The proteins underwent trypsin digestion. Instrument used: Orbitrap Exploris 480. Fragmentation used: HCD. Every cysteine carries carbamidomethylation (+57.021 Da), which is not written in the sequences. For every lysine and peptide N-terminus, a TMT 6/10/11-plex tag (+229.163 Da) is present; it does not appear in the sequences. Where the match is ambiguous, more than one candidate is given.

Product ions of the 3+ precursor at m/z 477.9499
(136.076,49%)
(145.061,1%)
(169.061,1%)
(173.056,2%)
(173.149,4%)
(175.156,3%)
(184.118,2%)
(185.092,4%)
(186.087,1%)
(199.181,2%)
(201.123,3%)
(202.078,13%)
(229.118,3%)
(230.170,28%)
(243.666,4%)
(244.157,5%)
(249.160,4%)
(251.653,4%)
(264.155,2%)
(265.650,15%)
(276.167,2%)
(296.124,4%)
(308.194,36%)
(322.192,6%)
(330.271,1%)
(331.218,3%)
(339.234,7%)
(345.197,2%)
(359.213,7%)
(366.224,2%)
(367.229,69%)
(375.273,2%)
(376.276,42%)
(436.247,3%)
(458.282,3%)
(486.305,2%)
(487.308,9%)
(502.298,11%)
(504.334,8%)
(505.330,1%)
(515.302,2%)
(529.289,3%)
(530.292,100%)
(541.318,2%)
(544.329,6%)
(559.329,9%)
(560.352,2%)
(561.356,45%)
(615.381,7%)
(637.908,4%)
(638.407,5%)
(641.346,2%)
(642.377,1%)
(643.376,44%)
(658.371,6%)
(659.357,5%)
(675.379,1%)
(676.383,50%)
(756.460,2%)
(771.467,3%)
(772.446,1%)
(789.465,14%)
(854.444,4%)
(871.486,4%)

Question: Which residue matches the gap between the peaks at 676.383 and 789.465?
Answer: gap=113.082; residue=leucine or isoleucine (L/I); residue mass=113.084

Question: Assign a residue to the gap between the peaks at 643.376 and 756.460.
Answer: The difference is 113.084, which corresponds to leucine or isoleucine (L/I), residue mass 113.084.

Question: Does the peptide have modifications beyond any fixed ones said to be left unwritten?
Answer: Yes. Reportable: deamidation on N5.

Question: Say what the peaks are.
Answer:
mz,ion
376.276,y1
504.334,y2
561.356,y3
676.383,y4
789.465,y5
367.229,b1
184.118,b1++
530.292,b2
265.650,b2++
643.376,b3
322.192,b3++
756.460,b4
871.486,b5
436.247,b5++
487.308,y2-NH3
244.157,y2-NH3++
544.329,y3-NH3
658.371,y4-H2O
659.357,y4-NH3
772.446,y5-NH3
339.234,a1
502.298,a2
615.381,a3
145.061,internal N[Deamidated]G-CO
173.056,internal N[Deamidated]G
186.087,internal GQ
201.123,internal IN[Deamidated]-CO
229.118,internal IN[Deamidated]
136.076,imm(Y)
230.170,cleaved tag

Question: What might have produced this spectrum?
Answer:
1) HYIIN[Deamidated]GQK (prob. 0.99)

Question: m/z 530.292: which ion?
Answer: The peak at m/z 530.292 is b2: the first 2 residues (HY), charge 1+.

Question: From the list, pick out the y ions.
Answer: y1, y2, y3, y4 and y5.